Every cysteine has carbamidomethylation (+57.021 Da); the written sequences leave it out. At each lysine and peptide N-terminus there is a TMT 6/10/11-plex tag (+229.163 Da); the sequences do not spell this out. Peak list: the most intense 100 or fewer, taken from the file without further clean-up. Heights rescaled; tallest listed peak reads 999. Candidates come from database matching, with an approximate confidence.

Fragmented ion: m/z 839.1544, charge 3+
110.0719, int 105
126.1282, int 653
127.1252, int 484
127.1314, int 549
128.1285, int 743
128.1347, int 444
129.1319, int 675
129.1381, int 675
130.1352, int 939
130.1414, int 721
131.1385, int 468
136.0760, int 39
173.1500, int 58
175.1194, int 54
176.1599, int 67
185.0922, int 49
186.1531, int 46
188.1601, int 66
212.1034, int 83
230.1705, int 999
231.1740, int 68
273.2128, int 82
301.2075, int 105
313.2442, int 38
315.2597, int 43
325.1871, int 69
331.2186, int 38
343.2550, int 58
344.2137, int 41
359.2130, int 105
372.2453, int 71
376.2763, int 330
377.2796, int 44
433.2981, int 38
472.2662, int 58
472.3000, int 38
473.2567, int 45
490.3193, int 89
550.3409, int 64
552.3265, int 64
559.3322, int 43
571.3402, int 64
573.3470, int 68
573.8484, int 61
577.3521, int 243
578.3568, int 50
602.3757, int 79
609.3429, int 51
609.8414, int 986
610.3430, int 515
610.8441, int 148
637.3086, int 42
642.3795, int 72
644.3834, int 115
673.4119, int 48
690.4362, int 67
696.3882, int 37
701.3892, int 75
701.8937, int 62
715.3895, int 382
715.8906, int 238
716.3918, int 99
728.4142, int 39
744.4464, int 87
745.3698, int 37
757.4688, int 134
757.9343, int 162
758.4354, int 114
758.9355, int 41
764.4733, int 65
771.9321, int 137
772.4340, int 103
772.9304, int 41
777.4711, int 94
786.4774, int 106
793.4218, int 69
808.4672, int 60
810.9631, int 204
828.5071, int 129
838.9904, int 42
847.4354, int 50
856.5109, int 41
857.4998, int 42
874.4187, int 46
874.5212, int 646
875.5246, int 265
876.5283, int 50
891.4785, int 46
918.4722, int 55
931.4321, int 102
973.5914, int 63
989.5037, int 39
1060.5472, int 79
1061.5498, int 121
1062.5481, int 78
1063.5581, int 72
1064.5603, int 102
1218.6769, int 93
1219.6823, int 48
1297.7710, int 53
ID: AASGTKEDPNLVPSISNK (99%)
Mods: only the fixed ones; Precursor error: +6.0 ppm; Intensity explained: 77%; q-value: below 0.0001; Observed mass: 2514.441 Da; Order not shown by the fragments: S3-E7, P9-N10
Annotated peaks:
ion	m/z
y1	376.2763
y2	490.3193
y3	577.3521
y4	690.4362
y5	777.4711
y6	874.5212
y7	973.5914
y10	1297.7710
b1	301.2075
b2	372.2453
b7(2+)	552.3265
b8	1218.6769
b8(2+)	609.8414
b10(2+)	715.3895
b11(2+)	771.9321
y4-NH3	673.4119
y6-H2O	856.5109
y6-NH3	857.4998
a1	273.2128
internal PS	185.0922
internal PN	212.1034
internal PNL	325.1871
whole tag	230.1705
tag reporter	126.1282
tag reporter	127.1252
tag reporter	127.1314
tag reporter	128.1285
tag reporter	128.1347
tag reporter	129.1319
tag reporter	129.1381
tag reporter	130.1352
tag reporter	130.1414
tag reporter	131.1385
whole tag 13C	231.1740
y1 13C	377.2796
y3 13C	578.3568
b8(2+) 13C	610.3430
b8(2+) 13C2	610.8441
b10(2+) 13C	715.8906
b10(2+) 13C2	716.3918
b11(2+) 13C	772.4340
b11(2+) 13C2	772.9304
y6 13C	875.5246
y6 13C2	876.5283
b8 13C	1219.6823

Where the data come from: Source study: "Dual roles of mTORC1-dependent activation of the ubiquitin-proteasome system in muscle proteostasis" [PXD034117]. The sample under study is from Mus musculus. Sample conditions: material: skeletal muscle. Protein digestion was performed with trypsin. Acquired on Q Exactive HF.